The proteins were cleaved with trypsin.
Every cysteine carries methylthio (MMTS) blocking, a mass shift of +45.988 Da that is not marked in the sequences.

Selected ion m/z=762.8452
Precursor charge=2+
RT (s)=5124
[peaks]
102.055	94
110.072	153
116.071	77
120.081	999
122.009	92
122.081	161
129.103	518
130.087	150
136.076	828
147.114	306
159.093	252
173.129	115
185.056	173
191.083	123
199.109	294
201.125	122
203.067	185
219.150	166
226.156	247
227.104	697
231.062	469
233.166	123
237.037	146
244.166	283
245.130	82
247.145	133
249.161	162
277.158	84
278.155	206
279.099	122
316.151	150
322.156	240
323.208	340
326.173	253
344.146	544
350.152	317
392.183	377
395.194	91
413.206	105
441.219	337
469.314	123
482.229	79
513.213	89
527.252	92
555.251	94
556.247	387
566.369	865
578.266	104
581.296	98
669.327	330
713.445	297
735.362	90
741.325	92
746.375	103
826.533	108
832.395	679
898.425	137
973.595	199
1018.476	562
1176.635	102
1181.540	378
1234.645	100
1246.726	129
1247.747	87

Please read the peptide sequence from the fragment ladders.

The neutral mass is 1523.676 Da for the 2+ precursor at m/z 762.8452.

Series: y; read from: C-terminus; start: water plus a proton (19.018):
y1 147.114: +128.096 = K
y2 278.155: +131.041 = M
y3 441.219: +163.064 = Y
y4 556.247: +115.028 = D
y5 669.327: +113.080 = L/I
y6 832.395: +163.068 = Y
y7 1018.476: +186.081 = W
y8 1181.540: +163.064 = Y
The last y ion falls 343.14 short of MH+, which corresponds to an unassigned stretch

Take a proton (1.007) as the start and read the b series from the N-terminus:
b2 231.062: +230.055 = possibly D + D
b3 344.146: +113.084 = L/I

Together the steps give [230.055 Da]LYWYLDYMK, with each open stretch written as its mass. Any L could be I.

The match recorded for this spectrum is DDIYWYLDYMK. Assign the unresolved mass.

Gap 230.055 -> DD (230.054)
The peptide's calculated mass is 1523.664 Da.

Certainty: 90%
Peaks accounted for:
ion	m/z
y1-H2O	129.10
y1-NH3	130.09
imm(Y)	136.08
y1	147.11
imm(W)	159.09
a2	203.07
b2	231.06
y2	278.16
a3	316.15
b3	344.15
DIY internal	392.18
y3	441.22
YWY internal	513.21
YLDY internal	555.25
y4	556.25
DIYW internal	578.27
y5	669.33
y6	832.40
y7	1018.48
y8	1181.54